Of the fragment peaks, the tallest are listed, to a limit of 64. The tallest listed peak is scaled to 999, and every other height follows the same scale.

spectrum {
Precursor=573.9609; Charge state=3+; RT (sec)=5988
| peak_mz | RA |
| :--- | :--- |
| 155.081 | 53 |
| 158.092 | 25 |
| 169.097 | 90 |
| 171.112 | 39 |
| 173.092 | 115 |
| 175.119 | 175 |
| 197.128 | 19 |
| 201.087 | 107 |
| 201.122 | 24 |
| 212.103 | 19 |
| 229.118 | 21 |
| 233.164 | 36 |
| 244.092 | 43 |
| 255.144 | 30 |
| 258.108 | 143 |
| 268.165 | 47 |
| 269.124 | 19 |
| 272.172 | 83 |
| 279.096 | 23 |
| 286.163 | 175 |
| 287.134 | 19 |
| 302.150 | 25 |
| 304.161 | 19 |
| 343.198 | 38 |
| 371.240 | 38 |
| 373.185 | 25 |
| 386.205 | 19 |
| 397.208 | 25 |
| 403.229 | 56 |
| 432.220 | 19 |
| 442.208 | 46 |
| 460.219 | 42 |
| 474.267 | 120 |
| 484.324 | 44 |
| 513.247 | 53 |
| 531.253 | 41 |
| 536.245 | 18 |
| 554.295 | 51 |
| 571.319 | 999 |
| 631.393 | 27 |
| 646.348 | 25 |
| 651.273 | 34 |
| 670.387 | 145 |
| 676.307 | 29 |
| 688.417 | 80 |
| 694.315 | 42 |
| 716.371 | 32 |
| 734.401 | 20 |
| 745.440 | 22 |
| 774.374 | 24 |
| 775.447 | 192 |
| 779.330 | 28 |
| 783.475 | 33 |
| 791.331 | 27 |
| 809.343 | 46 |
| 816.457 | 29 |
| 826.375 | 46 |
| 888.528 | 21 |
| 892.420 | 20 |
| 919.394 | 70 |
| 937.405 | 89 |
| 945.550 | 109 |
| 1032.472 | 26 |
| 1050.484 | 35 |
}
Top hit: TGPGFAYDQIVPAVER
Confidence: 0.99
Formula: C78H118N20O24
Error: -1.1 ppm
Matched intensity: 68%
Bonds covered: 11 of 15
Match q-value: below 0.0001
Protein match: Sulfite reductase, putative (SPO2634, Q5LQ62)
Neutral mass: 1718.861 Da
Order taken from the database: T1-F5
Matched peaks: 175.119 y1, 304.161 y2, 403.229 y3, 474.267 y4, 571.319 y5, 286.163 y5++, 670.387 y6, 783.475 y7, 460.219 b5, 531.253 b6, 694.315 b7, 809.343 b8, 937.405 b9, 1050.484 b10, 158.092 y1-NH3, 287.134 y2-NH3, 386.205 y3-NH3, 554.295 y5-NH3, 442.208 b5-H2O, 513.247 b6-H2O, 676.307 b7-H2O, 791.331 b8-H2O, 919.394 b9-H2O, 1032.472 b10-H2O, 155.081 GP internal, 169.097 PA internal, 171.112 AV internal, 197.128 VP internal, 201.122 VE-CO internal, 212.103 GPG internal, 229.118 VE internal, 244.092 DQ internal, 268.165 VPA internal, 279.096 YD internal, 302.150 PGF internal, 373.185 PGFA internal, 397.208 PAVE internal, 651.273 PGFAYD internal
Probable co-eluting peptide: AEGLSGFLVPR [z=2] - 201.087 b2, 258.108 b3, 272.172 y2, 371.240 y3, 484.324 y4, 631.393 y5, 688.417 y6, 775.447 y7, 888.528 y8, 945.550 y9

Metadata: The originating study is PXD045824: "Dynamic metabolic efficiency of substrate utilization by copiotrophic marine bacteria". Species in the dataset: Alteromonas macleodii and Ruegeria pomeroyi DSS-3. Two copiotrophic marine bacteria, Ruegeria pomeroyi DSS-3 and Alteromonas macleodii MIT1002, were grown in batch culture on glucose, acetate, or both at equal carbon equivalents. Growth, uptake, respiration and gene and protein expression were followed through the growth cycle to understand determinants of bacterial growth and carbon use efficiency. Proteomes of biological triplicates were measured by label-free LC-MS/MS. The protease used was trypsin. Tandem mass spectra were obtained on Orbitrap Fusion.